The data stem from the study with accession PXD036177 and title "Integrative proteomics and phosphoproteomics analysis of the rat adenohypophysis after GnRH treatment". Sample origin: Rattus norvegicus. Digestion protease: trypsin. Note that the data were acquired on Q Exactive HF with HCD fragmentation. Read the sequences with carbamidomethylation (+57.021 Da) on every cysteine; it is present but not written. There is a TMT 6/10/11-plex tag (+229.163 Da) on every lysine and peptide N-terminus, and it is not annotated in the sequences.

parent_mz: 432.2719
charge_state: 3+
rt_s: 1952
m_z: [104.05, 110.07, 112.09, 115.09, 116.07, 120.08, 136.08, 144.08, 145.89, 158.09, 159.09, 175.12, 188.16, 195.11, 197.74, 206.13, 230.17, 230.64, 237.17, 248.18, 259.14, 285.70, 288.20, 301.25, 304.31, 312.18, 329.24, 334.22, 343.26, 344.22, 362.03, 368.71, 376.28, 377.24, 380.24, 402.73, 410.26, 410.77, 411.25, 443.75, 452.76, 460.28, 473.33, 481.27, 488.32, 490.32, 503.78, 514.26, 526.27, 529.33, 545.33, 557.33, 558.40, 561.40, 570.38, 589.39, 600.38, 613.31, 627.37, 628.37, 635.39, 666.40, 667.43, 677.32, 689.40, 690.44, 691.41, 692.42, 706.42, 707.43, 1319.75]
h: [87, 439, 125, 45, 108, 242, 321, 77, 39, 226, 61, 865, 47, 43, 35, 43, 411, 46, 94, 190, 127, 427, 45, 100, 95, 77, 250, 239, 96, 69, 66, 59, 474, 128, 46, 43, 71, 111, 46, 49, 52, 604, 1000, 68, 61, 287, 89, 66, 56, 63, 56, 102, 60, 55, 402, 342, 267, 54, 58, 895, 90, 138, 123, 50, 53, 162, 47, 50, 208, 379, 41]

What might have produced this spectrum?
VMPAPPPK
How sure: very strong
Close rivals: none found

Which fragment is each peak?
[(104.05, "immonium M"), (195.11, "internal PP"), (230.17, "intact tag"), (237.17, "y2++"), (285.70, "y3++"), (301.25, "a1"), (329.24, "b1"), (334.22, "y4++"), (376.28, "y1"), (460.28, "b2"), (473.33, "y2"), (529.33, "a3"), (557.33, "b3"), (570.38, "y3"), (600.38, "a4"), (628.37, "b4"), (667.43, "y4")]

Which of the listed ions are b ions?
b1, b2, b3 and b4.